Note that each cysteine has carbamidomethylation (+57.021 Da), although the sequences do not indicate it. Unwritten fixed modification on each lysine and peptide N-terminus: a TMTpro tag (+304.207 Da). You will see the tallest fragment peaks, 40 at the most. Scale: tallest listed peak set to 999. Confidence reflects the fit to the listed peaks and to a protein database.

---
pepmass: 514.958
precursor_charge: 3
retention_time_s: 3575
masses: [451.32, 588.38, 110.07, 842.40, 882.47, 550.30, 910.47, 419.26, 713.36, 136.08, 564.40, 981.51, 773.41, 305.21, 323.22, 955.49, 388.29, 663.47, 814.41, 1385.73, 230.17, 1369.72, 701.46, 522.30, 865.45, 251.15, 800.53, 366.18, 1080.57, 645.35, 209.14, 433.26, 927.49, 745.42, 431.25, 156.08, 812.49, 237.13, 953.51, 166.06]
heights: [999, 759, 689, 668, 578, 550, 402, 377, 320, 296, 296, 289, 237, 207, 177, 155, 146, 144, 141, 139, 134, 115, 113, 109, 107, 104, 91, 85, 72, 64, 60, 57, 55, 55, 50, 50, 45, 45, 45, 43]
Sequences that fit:
#1 NMYELHK, almost certain, 99%
PTMs: only the fixed ones | Explained intensity: 62% | Cleavages seen: 6 of 6 | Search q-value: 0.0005 | Protein match: Eukaryotic translation initiation factor 3 subunit F (Eif3f, Q9DCH4) | Location: 159-165 | Precursor neutral mass: 1541.852 Da | Order not shown by the fragments: none
Ion assignments:
m/z 110.07: immonium H
m/z 136.08: immonium Y
m/z 251.15: int. LH
m/z 305.21: cleaved tag
m/z 419.26: b1
m/z 451.32: y1
m/z 522.30: a2
m/z 550.30: b2
m/z 588.38: y2
m/z 701.46: y3
m/z 713.36: b3
m/z 812.49: y4-H2O
m/z 814.41: a4
m/z 842.40: b4
m/z 927.49: a5
m/z 955.49: b5

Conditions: This sample is of Mus musculus origin. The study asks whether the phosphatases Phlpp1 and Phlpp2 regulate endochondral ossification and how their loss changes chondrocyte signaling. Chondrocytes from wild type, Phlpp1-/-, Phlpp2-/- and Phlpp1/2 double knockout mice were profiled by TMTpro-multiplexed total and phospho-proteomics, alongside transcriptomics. Conditions of this sample: material: chondrocytes; extract: total protein (unenriched); fraction: 09. The sample was digested using trypsin. Spectra were acquired on Orbitrap Fusion Lumos.